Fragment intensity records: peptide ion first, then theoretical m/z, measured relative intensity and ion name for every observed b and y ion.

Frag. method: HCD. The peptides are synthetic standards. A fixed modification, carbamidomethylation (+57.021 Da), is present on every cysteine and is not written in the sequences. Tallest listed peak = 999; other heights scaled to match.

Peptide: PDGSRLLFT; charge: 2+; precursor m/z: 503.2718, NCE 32
120.066 230 y1
213.087 220 b2
257.124 40 b5 2+
267.134 150 y2
270.108 10 b3
313.666 90 b6 2+
370.208 280 b7 2+
443.743 70 b8 2+
513.242 50 b5
626.326 120 b6
649.403 20 y5
736.435 50 y6
739.410 480 b7
793.457 629 y7
886.478 160 b8
908.484 999 y8

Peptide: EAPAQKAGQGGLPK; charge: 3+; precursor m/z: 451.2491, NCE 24
201.087 80 b2
244.166 80 y2
428.256 200 y9 2+
471.293 80 y5
492.285 120 y10 2+
527.804 360 y11 2+
576.330 999 y12 2+
656.373 40 y7
727.410 40 y8

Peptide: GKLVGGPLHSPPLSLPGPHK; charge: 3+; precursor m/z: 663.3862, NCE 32
147.113 170 y1
186.124 889 b2
191.116 30 y3 2+
284.172 40 y2
299.208 390 b3
381.224 40 y3
398.276 260 b4
430.261 130 b9 2+
438.246 40 y4
473.279 150 y9 2+
473.777 250 b10 2+
521.806 999 y10 2+
522.303 619 b11 2+
535.299 889 y5
570.830 30 b12 2+
633.851 110 y12 2+
722.456 130 b8
735.415 200 y7
738.920 50 y14 2+
767.430 50 y15 2+
795.941 519 y16 2+
845.475 529 y17 2+
848.499 50 y8
859.515 130 b9
902.017 450 y18 2+
945.552 400 y9
946.547 529 b10
1042.604 979 y10
1043.600 500 b11
1129.636 370 y11

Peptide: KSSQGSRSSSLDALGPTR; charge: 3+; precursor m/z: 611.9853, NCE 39
175.119 280 y1
187.113 10 y3 2+
216.134 80 b2
276.167 20 y2
303.166 10 b3
373.219 100 y3
430.241 430 y4
496.741 10 b10 2+
543.325 180 y5
575.278 20 b6
610.797 100 b12 2+
614.362 719 y6
646.315 60 b13 2+
673.855 20 y13 2+
702.365 170 y14 2+
702.857 120 b14 2+
729.389 190 y7
731.379 30 b7
766.395 110 y15 2+
809.911 420 y16 2+
830.418 10 b17 2+
842.473 50 y8
853.427 999 y17 2+
929.505 60 y9
992.476 10 b10
1016.537 60 y10
1103.569 100 y11
1105.560 10 b11
1220.587 20 b12

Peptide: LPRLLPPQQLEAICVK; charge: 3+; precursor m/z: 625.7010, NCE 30
147.113 60 y1
211.144 20 b2
246.181 40 y2
297.210 40 b5 2+
345.737 480 b6 2+
367.245 30 b3
394.263 210 b7 2+
406.212 180 y3
458.292 240 b8 2+
480.329 130 b4
480.763 10 y8 2+
519.296 90 y4
522.322 320 b9 2+
578.864 110 b10 2+
590.333 260 y5
593.318 40 y10 2+
593.413 999 b5
641.845 330 y11 2+
643.385 50 b11 2+
678.904 50 b12 2+
690.466 80 b6
719.376 480 y6
815.461 10 b14 2+
832.460 400 y7
881.506 40 y15 2+
915.577 250 b8
960.518 250 y8
1043.636 70 b9
1088.577 50 y9
1185.630 60 y10

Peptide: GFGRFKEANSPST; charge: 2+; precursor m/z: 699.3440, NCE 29
120.066 10 y1
205.097 40 b2
207.098 90 y2
304.150 999 y3
391.182 220 y4
418.220 80 b4
447.235 20 b8 2+
504.257 30 b9 2+
547.773 190 b10 2+
565.288 50 b5
576.262 40 y6
596.299 210 b11 2+
597.299 30 y11 2+
639.815 340 b12 2+
693.383 160 b6
705.305 20 y7
822.426 150 b7
833.400 10 y8
893.463 120 b8
980.468 30 y9
1007.506 310 b9
1094.538 529 b10
1136.569 10 y10